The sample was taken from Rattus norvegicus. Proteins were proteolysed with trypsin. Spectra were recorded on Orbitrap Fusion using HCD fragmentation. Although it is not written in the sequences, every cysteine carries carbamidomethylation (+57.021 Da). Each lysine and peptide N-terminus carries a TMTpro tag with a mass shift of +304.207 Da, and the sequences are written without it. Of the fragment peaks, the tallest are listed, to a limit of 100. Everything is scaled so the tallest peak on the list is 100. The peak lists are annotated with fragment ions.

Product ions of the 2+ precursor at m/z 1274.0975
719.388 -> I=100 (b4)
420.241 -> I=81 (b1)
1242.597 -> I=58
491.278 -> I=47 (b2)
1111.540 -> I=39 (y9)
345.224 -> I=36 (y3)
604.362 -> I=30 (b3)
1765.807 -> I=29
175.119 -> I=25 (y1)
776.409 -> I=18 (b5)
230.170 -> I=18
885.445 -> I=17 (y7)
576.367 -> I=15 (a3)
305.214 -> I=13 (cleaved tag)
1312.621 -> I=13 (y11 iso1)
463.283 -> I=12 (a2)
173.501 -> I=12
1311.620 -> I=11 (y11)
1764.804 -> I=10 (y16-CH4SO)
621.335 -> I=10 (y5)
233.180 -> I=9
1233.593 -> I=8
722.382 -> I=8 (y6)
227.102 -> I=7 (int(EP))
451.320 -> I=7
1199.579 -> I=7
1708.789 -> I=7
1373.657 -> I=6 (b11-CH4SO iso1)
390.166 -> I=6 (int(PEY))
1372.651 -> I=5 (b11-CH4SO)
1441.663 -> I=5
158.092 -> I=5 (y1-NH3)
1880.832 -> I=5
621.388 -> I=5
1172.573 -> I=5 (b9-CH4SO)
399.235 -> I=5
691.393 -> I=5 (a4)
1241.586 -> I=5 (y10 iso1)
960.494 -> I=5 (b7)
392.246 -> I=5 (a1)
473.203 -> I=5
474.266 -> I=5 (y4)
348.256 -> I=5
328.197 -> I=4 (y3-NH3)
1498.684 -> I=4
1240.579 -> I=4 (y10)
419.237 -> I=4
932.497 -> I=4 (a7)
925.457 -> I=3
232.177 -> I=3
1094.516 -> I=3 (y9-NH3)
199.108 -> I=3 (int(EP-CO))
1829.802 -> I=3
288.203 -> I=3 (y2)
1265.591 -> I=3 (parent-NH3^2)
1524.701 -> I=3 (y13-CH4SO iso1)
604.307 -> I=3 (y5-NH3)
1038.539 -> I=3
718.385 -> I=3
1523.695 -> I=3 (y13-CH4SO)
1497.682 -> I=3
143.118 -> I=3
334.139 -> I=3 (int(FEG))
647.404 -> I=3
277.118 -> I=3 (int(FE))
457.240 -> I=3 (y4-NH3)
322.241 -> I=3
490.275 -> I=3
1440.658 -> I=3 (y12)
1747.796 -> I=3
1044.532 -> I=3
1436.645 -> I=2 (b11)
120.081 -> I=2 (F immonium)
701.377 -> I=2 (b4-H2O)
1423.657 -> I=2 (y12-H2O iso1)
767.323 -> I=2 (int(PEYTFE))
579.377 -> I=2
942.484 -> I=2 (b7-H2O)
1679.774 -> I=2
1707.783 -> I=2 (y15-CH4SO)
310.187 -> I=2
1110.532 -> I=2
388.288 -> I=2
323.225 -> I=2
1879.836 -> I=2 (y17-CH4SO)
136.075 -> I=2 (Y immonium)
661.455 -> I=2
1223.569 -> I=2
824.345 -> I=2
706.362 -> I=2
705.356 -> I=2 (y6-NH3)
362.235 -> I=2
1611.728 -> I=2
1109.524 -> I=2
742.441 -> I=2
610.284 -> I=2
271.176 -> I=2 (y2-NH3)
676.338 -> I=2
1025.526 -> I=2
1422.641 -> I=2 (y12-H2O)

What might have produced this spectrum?
DALDGPSM(ox)EAEPEYTFEGLR - 99%

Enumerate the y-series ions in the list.
y1, y2, y3, y4, y5, y6, y7, y9, y10, y11 and y12.

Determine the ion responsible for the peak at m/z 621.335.
That's y5 at m/z 621.335, in other words the last 5 residues (FEGLR), charge 1+.

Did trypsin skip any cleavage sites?
There are none.